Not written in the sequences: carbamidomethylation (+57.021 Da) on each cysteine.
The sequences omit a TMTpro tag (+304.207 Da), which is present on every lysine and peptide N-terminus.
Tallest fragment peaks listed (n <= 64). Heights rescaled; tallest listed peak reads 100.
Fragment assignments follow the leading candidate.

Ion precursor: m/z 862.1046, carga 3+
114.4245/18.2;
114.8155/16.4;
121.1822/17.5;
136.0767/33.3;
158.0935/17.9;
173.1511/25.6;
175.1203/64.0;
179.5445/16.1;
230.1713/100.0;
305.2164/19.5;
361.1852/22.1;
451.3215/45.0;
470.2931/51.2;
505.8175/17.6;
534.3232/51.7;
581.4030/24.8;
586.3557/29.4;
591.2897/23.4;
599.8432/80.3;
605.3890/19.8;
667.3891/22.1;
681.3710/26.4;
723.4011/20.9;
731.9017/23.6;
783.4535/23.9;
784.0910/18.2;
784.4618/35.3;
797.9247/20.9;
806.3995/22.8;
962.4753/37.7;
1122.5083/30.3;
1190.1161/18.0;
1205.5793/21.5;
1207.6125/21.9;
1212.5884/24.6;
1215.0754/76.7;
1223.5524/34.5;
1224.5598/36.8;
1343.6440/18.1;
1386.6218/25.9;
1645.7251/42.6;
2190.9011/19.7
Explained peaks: 599.8432 is b6++; 175.1203 is y1; 534.3232 is b5++; 470.2931 is b3++; 1645.7251 is y15; 962.4753 is y9; 1224.5598 is y11 M+1; 1223.5524 is y11; 136.0767 is immonium Y; 1122.5083 is y10; 681.3710 is b7++; 1386.6218 is y12; 731.9017 is b8++; 591.2897 is y5; 361.1852 is y3; 1205.5793 is b17++; 305.2164 is intact tag; 158.0935 is y1-NH3; 505.8175 is b4++
Suggested sequence: KSDAGMYTCVGTNMVGER
ID confidence: 0.99
Could also be: n/a
PTMs: only the fixed ones; Elemental formula: C95[13C]14H180N26[15N]4O35S3; Calculated monoisotopic mass: 2583.2741 Da; Error: +6.9 ppm; Explained intensity: 50%; Cleavages seen: 10 of 17; Protein: Roundabout homolog 2 (Robo2, Q7TPD3); Location: 195-212; Measured neutral mass: 2583.292 Da

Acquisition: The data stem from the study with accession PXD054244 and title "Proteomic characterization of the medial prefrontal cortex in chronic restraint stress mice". Sample organism: Mus musculus. Recorded for this sample: material: medial prefrontal cortex. Proteins were proteolysed with trypsin. MS instrument: Orbitrap Fusion Lumos.